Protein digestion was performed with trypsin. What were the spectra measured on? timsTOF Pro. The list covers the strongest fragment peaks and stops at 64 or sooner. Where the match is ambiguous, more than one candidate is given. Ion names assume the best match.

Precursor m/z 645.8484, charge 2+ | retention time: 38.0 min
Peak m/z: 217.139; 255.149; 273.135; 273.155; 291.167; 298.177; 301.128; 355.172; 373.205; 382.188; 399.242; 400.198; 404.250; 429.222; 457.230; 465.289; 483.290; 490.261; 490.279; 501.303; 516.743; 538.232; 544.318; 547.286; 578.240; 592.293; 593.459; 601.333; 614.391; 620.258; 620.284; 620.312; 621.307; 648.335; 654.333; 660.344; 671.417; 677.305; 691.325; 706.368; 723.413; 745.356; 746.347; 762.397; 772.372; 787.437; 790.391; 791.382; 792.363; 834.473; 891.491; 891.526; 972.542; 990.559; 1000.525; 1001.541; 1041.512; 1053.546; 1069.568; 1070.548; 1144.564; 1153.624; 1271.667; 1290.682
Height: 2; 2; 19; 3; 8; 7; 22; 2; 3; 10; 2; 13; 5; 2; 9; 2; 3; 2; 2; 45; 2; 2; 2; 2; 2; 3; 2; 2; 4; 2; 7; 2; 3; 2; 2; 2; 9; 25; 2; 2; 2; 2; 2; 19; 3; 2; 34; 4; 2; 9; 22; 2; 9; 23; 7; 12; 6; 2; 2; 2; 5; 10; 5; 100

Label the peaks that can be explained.
291.167 = y(3) +SGK; 404.250 = y(4) +L; 501.303 = y(5) +P; 614.391 = y(6) +L; 671.417 = y(7) +G; 834.473 = y(8) +Y; 891.491 = y(9) +G; 990.559 = y(10) +V; 1153.624 = y(11) +Y; 301.128 = b(2) +HY; 400.198 = b(3) +V; 620.284 = b(5) +GY; 677.305 = b(6) +G; 790.391 = b(7) +L; 1000.525 = b(9) +PL; 1144.564 = b(11) +SG; 273.155 = y(3)-H2O; 483.290 = y(5)-H2O; 972.542 = y(10)-H2O; 382.188 = b(3)-H2O; 772.372 = b(7)-H2O; 273.135 = a(2); 592.293 = a(5); 762.397 = a(7); 1290.682 = prec; 298.177 = int(PLS)

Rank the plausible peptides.
* HYVGYGLPLSGK (confidence 99%)

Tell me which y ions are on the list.
y3, y4, y5, y6, y7, y8, y9, y10 and y11.

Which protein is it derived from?
beta-glucosidase (EDS130_LOCUS11208, A0A814BJI3, Adineta ricciae), residues 227 to 238 (other genes whose proteins hold it: 2).

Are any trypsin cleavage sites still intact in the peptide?
Zero missed sites.

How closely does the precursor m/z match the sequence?
Calc. m/z 645.8457, error +4.2 ppm.